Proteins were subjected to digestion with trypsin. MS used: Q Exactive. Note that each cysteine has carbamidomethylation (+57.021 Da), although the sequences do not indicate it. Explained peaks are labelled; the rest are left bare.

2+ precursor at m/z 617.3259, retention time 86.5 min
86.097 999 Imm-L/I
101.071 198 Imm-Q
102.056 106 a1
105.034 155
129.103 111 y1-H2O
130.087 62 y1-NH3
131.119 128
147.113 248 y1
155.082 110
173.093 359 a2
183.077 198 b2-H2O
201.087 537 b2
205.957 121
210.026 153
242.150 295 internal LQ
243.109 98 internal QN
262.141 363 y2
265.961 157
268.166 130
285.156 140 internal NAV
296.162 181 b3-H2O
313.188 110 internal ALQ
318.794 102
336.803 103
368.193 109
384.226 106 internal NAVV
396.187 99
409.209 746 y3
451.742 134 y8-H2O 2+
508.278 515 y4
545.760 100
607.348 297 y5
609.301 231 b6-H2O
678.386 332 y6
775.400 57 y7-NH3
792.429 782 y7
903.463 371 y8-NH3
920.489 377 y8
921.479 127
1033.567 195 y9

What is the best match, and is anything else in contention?
EALQNAVVFDK
Confidence: 0.99

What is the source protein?
40S ribosomal protein S25 (Tc00.1047053504105.94, Q4DTX6, Trypanosoma cruzi), residues 40 to 50.

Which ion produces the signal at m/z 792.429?
The identity of the m/z 792.429 peak is y7: the last 7 residues (NAVVFDK), charge 1+.

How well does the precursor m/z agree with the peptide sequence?
Using the theoretical m/z of 617.3273, one obtains an error of -2.3 ppm.

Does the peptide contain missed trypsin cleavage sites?
Count: 0.